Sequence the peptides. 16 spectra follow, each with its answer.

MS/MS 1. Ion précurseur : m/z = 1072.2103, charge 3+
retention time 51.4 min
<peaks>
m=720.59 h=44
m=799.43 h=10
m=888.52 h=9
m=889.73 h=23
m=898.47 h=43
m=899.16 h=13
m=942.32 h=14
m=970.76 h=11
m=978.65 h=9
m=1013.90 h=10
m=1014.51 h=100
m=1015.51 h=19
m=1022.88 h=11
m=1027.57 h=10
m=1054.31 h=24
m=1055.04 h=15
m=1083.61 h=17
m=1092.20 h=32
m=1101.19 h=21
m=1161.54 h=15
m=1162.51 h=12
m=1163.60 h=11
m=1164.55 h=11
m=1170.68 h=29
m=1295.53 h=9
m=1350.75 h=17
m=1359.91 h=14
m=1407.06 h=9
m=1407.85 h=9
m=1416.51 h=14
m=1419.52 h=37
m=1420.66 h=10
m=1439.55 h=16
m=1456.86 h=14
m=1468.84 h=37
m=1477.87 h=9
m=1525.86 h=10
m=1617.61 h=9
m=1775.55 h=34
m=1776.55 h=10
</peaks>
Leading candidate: NGIVIEQDYENGSPTGTPTAGVPITDLTINK
Estimated confidence: high
PTMs: none
Backbone bonds with an ion: 13 of 30
Annotated peaks: y(9) = 1014.51, y(11) = 1170.68, y(14) = 1439.55, y(14)^2+ = 720.59, y(16)^2+ = 799.43, y(18)^2+ = 898.47, y(19)^2+ = 942.32, y(20)^2+ = 970.76, y(21)^2+ = 1027.57, y(22)^2+ = 1092.20, y(25)^2+ = 1295.53, y(26)^2+ = 1359.91, y(27)^2+ = 1416.51, b(10) = 1161.54, b(13) = 1419.52, b(15) = 1617.61, b(17) = 1775.55, b(17)^2+ = 888.52, b(20)^2+ = 1022.88, b(22)^2+ = 1101.19, b(29)^2+ = 1477.87, y(26)-H2O^2+ = 1350.75, y(28)-H2O^2+ = 1456.86, b(19)-H2O^2+ = 978.65, b(20)-H2O^2+ = 1013.90, b(29)-H2O^2+ = 1468.84, b(30)-H2O^2+ = 1525.86, y(9) isotope = 1015.51, b(10) isotope = 1162.51, b(13) isotope = 1420.66, b(17) isotope = 1776.55

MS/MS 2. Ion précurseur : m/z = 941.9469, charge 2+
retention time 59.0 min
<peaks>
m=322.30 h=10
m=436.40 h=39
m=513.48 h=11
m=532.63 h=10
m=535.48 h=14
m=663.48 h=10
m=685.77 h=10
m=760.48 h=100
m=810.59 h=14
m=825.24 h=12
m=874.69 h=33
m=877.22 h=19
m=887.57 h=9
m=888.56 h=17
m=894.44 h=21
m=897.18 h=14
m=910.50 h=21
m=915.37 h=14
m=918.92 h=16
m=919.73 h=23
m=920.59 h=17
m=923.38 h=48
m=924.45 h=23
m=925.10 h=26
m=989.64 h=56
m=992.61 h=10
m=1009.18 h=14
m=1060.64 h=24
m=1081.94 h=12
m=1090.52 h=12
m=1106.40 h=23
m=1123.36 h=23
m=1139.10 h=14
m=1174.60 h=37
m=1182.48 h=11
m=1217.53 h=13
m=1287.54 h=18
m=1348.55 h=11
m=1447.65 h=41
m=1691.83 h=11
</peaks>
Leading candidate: FDWFLNADNPQVNFR
Estimated confidence: very high
PTMs: none
Backbone bonds with an ion: 10 of 14
Annotated peaks: y(2) = 322.30, y(3) = 436.40, y(4) = 535.48, y(5) = 663.48, y(6) = 760.48, y(7) = 874.69, y(8) = 989.64, y(9) = 1060.64, y(10) = 1174.60, y(11) = 1287.54, b(7) = 894.44, b(9) = 1123.36, b(11) = 1348.55, b(12) = 1447.65, b(9)-NH3 = 1106.40, b(14)-NH3 = 1691.83

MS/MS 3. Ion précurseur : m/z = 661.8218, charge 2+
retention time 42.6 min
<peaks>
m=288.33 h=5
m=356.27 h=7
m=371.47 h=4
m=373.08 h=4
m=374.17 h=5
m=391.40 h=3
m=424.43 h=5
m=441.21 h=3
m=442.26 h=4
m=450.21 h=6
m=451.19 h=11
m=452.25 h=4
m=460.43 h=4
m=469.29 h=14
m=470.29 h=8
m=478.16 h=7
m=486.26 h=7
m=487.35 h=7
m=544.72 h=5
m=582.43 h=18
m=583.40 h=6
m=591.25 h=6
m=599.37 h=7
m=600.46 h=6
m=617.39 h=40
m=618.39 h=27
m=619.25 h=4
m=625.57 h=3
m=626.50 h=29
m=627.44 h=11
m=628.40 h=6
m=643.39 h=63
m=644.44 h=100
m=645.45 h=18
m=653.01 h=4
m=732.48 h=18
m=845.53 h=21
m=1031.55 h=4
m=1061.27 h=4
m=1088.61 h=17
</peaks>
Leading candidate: AYGWLNNIEDK
Estimated confidence: very high
PTMs: none
Backbone bonds with an ion: 6 of 10
Annotated peaks: y(5) = 618.39, y(6) = 732.48, y(7) = 845.53, y(8) = 1031.55, y(9) = 1088.61, y(10)^2+ = 626.50, b(4) = 478.16, b(5) = 591.25, y(3)-NH3 = 374.17, y(4)-H2O = 486.26, y(10)-H2O^2+ = 617.39, a(4) = 450.21, precursor-H2O^2+ = 653.01, y(5) isotope = 619.25

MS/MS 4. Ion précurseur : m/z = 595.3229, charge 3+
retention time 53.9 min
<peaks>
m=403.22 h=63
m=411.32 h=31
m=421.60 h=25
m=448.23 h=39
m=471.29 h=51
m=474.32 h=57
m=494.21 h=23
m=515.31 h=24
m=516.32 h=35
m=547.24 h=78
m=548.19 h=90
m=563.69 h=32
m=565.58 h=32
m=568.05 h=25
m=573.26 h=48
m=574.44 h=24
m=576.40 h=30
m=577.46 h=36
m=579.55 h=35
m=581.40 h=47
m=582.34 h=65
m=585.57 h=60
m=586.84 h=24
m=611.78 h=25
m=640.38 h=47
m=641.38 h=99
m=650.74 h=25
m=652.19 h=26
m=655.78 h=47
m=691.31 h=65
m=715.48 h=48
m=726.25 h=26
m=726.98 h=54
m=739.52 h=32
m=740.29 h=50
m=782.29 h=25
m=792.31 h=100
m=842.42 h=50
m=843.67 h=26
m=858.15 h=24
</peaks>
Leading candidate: TVDDIQAVVQGAIAAGQK
Estimated confidence: high
PTMs: none
Backbone bonds with an ion: 7 of 17
Annotated peaks: y(4) = 403.22, y(5) = 474.32, y(8) = 715.48, y(9) = 843.67, y(16)^2+ = 792.31, b(9)^2+ = 471.29, b(11)^2+ = 563.69, b(13)^2+ = 655.78, b(14)^2+ = 691.31, b(15)^2+ = 726.98, y(7)-H2O = 640.38, b(8) or y(17)^2+ = 842.42

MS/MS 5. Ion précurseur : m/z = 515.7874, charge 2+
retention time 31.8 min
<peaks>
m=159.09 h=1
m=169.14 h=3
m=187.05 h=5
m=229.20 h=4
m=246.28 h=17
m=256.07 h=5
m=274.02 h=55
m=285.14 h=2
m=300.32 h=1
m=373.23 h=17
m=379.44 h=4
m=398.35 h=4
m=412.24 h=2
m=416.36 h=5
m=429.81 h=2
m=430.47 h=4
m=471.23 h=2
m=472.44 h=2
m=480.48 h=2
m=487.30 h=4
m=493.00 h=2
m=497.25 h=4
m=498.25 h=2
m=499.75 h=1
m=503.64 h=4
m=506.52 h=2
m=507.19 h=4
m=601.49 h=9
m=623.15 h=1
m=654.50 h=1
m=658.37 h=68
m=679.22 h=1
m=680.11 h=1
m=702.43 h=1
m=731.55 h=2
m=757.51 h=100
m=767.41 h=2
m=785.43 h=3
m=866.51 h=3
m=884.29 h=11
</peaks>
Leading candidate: SWVGGQGLVK
Estimated confidence: very high
PTMs: none
Backbone bonds with an ion: 6 of 9
Annotated peaks: y(2) = 246.28, y(4) = 416.36, y(6) = 601.49, y(7) = 658.37, y(8) = 757.51, y(8)^2+ = 379.44, b(2) = 274.02, b(3) = 373.23, b(5) = 487.30, b(8) = 785.43, y(2)-NH3 = 229.20, y(4)-H2O = 398.35, b(2)-H2O = 256.07, b(4)-H2O = 412.24, b(8)-H2O = 767.41, b(9)-H2O = 866.51

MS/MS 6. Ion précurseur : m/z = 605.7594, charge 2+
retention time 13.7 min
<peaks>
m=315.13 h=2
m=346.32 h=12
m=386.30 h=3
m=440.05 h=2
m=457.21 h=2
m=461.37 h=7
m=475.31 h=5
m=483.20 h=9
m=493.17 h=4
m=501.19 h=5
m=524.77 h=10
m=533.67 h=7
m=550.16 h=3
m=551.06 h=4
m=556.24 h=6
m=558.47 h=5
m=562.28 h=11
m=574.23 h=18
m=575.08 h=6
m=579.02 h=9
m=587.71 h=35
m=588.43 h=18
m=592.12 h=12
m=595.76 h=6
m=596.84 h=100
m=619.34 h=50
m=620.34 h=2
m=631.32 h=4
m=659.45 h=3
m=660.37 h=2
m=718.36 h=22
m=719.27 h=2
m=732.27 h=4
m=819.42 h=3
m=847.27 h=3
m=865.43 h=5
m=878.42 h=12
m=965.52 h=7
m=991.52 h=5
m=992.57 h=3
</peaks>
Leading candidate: SGTSC[Carbamidomethyl]VGTDGNR
Estimated confidence: very high
PTMs: carbamidomethylation on C5
Backbone bonds with an ion: 7 of 11
Annotated peaks: y(3) = 346.32, y(4) = 461.37, y(5) = 562.28, y(6) = 619.34, y(7) = 718.36, y(8) = 878.42, y(9) = 965.52, y(9)^2+ = 483.20, b(5) = 493.17, b(9) = 865.43, y(10)-H2O^2+ = 524.77, b(4)-H2O = 315.13, b(5)-H2O = 475.31, b(6)-H2O = 574.23, b(7)-H2O = 631.32, b(8)-H2O = 732.27, precursor-H2O^2+ = 596.84, b(6)-H2O isotope = 575.08, y(6) isotope = 620.34, y(7) isotope = 719.27

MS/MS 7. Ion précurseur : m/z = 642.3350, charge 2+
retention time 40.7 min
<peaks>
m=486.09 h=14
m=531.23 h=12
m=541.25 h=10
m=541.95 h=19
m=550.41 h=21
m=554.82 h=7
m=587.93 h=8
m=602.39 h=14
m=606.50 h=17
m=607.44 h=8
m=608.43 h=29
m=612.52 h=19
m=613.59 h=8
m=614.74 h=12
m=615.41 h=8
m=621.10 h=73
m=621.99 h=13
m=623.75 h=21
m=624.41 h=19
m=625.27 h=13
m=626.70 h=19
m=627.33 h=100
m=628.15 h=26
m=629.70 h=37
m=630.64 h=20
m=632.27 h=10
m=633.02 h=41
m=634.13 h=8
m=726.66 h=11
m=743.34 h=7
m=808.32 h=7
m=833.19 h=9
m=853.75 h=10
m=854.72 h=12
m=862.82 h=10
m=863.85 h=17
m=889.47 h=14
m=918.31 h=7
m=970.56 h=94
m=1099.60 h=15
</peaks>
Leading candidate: IAEPFSYTLSR
Estimated confidence: high
PTMs: none
Backbone bonds with an ion: 3 of 10
Annotated peaks: y(8) = 970.56, y(8)^2+ = 486.09, y(9) = 1099.60, y(9)^2+ = 550.41, b(7) = 808.32, b(6)-H2O = 627.33, precursor-H2O^2+ = 633.02, b(6)-H2O isotope = 628.15

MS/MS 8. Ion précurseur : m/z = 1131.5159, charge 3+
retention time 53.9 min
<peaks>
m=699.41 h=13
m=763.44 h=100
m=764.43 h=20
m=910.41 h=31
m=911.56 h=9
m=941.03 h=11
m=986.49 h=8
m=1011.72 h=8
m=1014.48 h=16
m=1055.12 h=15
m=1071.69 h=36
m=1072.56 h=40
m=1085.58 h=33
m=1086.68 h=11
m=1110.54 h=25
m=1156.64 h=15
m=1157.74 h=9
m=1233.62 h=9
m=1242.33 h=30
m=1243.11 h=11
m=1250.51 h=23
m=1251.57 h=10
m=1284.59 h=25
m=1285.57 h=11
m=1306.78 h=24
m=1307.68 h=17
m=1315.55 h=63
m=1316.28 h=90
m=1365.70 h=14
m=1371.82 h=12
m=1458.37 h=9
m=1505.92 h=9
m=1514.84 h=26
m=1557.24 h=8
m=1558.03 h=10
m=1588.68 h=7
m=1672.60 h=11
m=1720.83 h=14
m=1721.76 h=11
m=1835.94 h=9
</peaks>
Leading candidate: FDRPGGEVQVAQSWYC[Carbamidomethyl]FDDPQFPSTIM[Oxidation]AK
Estimated confidence: very high
PTMs: carbamidomethylation on C16 and oxidation on M27
Backbone bonds with an ion: 15 of 28
Annotated peaks: y(7) = 763.44, y(8) = 910.41, y(11) = 1250.51, y(12) = 1365.70, y(15) = 1835.94, y(16)^2+ = 1011.72, y(17)^2+ = 1055.12, b(9) = 986.49, b(10) = 1085.58, b(11) = 1156.64, b(12) = 1284.59, b(13) = 1371.82, b(15) = 1720.83, b(16)^2+ = 941.03, b(17)^2+ = 1014.48, b(18)^2+ = 1071.69, b(21)^2+ = 1242.33, b(22)^2+ = 1315.55, b(25)^2+ = 1458.37, b(26)^2+ = 1514.84, b(27)^2+ = 1588.68, b(22)-H2O^2+ = 1306.78, b(26)-H2O^2+ = 1505.92, y(7) isotope = 764.43, y(8) isotope = 911.56, b(10) isotope = 1086.68, b(11) isotope = 1157.74, y(11) isotope = 1251.57, b(12) isotope = 1285.57, b(15) isotope = 1721.76

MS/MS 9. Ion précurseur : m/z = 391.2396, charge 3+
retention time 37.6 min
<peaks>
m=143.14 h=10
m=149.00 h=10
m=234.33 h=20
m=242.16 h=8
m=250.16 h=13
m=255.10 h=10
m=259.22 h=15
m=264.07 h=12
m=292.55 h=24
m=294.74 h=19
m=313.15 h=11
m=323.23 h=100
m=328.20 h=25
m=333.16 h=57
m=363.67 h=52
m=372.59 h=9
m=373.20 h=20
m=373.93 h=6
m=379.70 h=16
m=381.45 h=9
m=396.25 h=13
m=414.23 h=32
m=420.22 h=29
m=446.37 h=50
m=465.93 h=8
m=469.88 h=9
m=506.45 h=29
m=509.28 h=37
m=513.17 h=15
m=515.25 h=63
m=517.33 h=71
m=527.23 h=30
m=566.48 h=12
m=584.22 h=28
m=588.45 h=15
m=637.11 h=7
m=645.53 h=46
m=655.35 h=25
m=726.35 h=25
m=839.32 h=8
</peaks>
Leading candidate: AAVATLGAALVSK
Estimated confidence: very high
PTMs: none
Backbone bonds with an ion: 11 of 12
Annotated peaks: y(2) = 234.33, y(3) = 333.16, y(4) = 446.37, y(5) = 517.33, y(5)^2+ = 259.22, y(6) = 588.45, y(6)^2+ = 294.74, y(7) = 645.53, y(7)^2+ = 323.23, y(8)^2+ = 379.70, y(10)^2+ = 465.93, y(11)^2+ = 515.25, b(2) = 143.14, b(3) = 242.16, b(4) = 313.15, b(5) = 414.23, b(6) = 527.23, b(6)^2+ = 264.07, b(7) = 584.22, b(7)^2+ = 292.55, b(8) = 655.35, b(8)^2+ = 328.20, b(9) = 726.35, b(9)^2+ = 363.67, b(10) = 839.32, b(10)^2+ = 420.22, b(11)^2+ = 469.88, b(12)^2+ = 513.17, y(11)-H2O^2+ = 506.45, b(5)-H2O = 396.25, b(8)-H2O = 637.11

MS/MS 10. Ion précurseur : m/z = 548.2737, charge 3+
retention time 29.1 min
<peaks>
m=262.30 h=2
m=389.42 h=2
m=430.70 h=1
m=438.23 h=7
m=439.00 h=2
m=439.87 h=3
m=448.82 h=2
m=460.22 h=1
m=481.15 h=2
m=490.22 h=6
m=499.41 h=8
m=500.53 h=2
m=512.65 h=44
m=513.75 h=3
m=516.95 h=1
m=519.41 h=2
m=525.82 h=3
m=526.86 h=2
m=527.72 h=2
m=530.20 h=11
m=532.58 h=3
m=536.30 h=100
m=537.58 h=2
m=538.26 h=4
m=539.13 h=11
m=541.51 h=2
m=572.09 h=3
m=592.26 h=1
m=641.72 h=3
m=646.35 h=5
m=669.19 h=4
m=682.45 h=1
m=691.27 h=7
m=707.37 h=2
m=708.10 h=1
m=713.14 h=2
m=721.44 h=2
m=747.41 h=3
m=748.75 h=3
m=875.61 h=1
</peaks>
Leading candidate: LHPDTGSSTTWVVDK
Estimated confidence: high
PTMs: none
Backbone bonds with an ion: 5 of 14
Annotated peaks: y(5) = 646.35, y(6) = 747.41, b(10)^2+ = 499.41, b(12)^2+ = 641.72, b(13)^2+ = 691.27, b(14)^2+ = 748.75, b(9)-H2O^2+ = 439.87, b(10)-H2O^2+ = 490.22, a(5) = 536.30

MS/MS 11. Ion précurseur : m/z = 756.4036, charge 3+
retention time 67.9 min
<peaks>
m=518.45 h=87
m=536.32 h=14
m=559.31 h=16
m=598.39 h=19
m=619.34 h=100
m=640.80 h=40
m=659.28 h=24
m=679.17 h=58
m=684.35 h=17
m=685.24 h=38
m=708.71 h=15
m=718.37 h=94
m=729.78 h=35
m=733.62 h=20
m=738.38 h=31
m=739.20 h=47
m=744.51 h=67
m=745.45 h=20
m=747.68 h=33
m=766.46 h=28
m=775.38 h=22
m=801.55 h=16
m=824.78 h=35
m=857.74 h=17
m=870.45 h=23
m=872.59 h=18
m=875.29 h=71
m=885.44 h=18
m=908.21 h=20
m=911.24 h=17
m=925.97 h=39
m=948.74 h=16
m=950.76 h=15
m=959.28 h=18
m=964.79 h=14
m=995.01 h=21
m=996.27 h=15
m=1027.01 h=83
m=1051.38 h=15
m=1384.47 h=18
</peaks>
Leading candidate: DVPIILSGLDYDTFVTPVFR
Estimated confidence: high
PTMs: none
Backbone bonds with an ion: 5 of 19
Annotated peaks: y(4) = 518.45, y(5) = 619.34, y(6) = 718.37, y(18)^2+ = 1027.01, b(7) = 738.38, b(14)^2+ = 775.38, b(15)^2+ = 824.78, b(16)^2+ = 875.29, b(14)-H2O^2+ = 766.46

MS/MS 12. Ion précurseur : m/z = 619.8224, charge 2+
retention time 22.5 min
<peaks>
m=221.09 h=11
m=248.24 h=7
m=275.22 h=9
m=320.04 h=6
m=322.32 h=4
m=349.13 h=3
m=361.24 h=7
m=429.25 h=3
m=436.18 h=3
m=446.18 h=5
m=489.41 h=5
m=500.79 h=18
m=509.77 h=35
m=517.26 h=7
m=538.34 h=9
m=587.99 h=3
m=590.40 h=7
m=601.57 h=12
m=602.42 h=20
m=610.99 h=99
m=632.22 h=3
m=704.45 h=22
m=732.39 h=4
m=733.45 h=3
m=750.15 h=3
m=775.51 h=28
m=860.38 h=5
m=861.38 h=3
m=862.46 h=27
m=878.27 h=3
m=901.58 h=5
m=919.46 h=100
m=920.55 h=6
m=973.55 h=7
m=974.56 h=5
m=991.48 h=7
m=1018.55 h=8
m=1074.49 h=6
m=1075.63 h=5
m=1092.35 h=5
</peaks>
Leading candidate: YGVGSANTQLTK
Estimated confidence: very high
PTMs: none
Backbone bonds with an ion: 10 of 11
Annotated peaks: y(2) = 248.24, y(3) = 361.24, y(4) = 489.41, y(5) = 590.40, y(6) = 704.45, y(7) = 775.51, y(8) = 862.46, y(9) = 919.46, y(10) = 1018.55, y(10)^2+ = 509.77, y(11)^2+ = 538.34, b(2) = 221.09, b(3) = 320.04, b(9) = 878.27, b(10) = 991.48, y(9)-H2O = 901.58, y(10)-H2O^2+ = 500.79, b(5)-H2O = 446.18, b(6)-H2O = 517.26, b(7)-NH3 = 632.22, b(8)-H2O = 732.39, b(9)-H2O = 860.38, b(10)-H2O = 973.55, b(11)-H2O = 1074.49, a(4) = 349.13, a(5) = 436.18, precursor-H2O^2+ = 610.99, y(9) isotope = 920.55

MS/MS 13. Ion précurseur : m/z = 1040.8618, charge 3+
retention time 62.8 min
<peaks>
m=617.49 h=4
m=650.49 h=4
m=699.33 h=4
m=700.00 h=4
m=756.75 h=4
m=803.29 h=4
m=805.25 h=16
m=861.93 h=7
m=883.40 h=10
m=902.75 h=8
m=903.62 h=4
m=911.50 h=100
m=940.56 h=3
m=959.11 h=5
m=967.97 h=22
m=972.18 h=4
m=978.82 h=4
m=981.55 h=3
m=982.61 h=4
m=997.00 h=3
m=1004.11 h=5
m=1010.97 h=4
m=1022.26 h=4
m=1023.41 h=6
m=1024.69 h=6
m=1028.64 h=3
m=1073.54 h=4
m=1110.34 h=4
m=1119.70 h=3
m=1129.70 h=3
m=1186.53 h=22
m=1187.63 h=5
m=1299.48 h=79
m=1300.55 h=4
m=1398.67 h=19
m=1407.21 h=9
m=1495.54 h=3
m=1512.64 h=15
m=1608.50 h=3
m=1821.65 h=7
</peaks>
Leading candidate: AAVDKFDYYIIPVLNPDGFVYTQTTNR
Estimated confidence: high
PTMs: none
Backbone bonds with an ion: 7 of 26
Annotated peaks: y(7) = 883.40, y(8) = 982.61, y(9) = 1129.70, y(12) = 1398.67, y(12)^2+ = 700.00, y(13) = 1512.64, y(13)^2+ = 756.75, y(16)^2+ = 911.50, y(18)^2+ = 1024.69, b(9) = 1073.54, b(11) = 1299.48, b(11)^2+ = 650.49, b(14)^2+ = 805.25, b(15)^2+ = 861.93, b(20)^2+ = 1119.70, y(16)-H2O^2+ or y(16)-NH3^2+ = 902.75, y(17)^2+ or b(17)^2+ = 967.97, y(10) or b(10) = 1186.53, b(11) isotope = 1300.55

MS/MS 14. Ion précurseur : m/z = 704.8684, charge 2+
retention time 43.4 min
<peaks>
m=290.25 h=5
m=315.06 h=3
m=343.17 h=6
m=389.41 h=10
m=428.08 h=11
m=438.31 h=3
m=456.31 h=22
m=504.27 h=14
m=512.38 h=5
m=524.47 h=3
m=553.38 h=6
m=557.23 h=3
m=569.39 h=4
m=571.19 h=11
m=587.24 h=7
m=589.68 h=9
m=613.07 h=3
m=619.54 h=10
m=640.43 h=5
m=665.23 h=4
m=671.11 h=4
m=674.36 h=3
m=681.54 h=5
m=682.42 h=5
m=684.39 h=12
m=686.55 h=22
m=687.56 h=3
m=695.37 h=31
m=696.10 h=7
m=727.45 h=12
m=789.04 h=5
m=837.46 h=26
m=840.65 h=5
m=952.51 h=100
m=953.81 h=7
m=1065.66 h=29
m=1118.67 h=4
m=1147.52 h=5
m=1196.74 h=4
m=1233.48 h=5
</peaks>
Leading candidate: VLENLLGTGDSYK
Estimated confidence: high
PTMs: none
Backbone bonds with an ion: 4 of 12
Annotated peaks: y(4) = 512.38, y(7) = 727.45, y(9) = 953.81, y(11) = 1196.74, b(4) = 456.31, b(4)-H2O = 438.31, precursor-H2O^2+ = 695.37

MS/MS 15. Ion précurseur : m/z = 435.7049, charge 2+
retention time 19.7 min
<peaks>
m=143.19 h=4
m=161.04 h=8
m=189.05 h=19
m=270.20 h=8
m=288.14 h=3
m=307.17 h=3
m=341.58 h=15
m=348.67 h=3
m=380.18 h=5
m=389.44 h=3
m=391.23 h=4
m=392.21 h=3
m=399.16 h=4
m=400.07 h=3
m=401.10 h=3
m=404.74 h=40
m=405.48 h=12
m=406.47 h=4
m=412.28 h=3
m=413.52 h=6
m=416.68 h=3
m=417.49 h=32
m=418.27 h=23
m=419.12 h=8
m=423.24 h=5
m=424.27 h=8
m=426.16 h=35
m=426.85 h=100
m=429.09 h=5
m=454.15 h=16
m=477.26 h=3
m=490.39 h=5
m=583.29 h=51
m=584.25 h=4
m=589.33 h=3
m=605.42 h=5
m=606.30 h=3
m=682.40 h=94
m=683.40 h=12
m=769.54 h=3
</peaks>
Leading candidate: TSVEFC[Carbamidomethyl]K
Estimated confidence: very high
PTMs: carbamidomethylation on C6
Backbone bonds with an ion: 5 of 6
Annotated peaks: y(2) = 307.17, y(3) = 454.15, y(4) = 583.29, y(5) = 682.40, y(5)^2+ = 341.58, y(6) = 769.54, b(2) = 189.05, b(3) = 288.14, b(4) = 417.49, b(3)-H2O = 270.20, b(4)-H2O = 399.16, a(2) = 161.04, precursor-H2O^2+ = 426.85, y(4) isotope = 584.25, y(5) isotope = 683.40

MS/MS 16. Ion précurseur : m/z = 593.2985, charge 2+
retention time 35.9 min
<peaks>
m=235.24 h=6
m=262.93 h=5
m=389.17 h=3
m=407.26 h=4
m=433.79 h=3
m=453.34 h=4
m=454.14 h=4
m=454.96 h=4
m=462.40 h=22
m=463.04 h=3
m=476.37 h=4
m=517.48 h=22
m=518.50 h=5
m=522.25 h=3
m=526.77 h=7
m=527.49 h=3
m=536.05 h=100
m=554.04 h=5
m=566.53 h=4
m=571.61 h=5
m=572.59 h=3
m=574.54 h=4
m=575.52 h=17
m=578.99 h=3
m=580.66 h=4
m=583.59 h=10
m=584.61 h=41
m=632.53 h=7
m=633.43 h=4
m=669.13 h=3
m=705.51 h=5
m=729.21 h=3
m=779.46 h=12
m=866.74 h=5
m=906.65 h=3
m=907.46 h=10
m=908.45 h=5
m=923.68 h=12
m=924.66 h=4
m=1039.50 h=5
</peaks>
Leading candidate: DFGSFDTLRK
Estimated confidence: very high
PTMs: none
Backbone bonds with an ion: 7 of 9
Annotated peaks: y(4) = 517.48, y(5) = 632.53, y(6) = 779.46, y(7) = 866.74, y(7)^2+ = 433.79, y(8) = 923.68, y(8)^2+ = 462.40, y(9)^2+ = 536.05, b(4) = 407.26, b(6) = 669.13, b(9) = 1039.50, y(8)-NH3 = 906.65, b(4)-H2O = 389.17, a(2) = 235.24, precursor-H2O^2+ = 584.61, y(4) isotope = 518.50, y(8) isotope = 924.66

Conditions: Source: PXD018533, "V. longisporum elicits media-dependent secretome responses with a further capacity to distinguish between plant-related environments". Taxonomy: Verticillium longisporum. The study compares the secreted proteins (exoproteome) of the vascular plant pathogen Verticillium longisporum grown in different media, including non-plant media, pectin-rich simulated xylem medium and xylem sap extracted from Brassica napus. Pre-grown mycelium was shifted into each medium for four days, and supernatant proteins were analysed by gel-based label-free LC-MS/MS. Enzyme used for proteolysis: trypsin. Instrument: LTQ Orbitrap Velos, CID. Fragment tolerance: 0.5 m/z.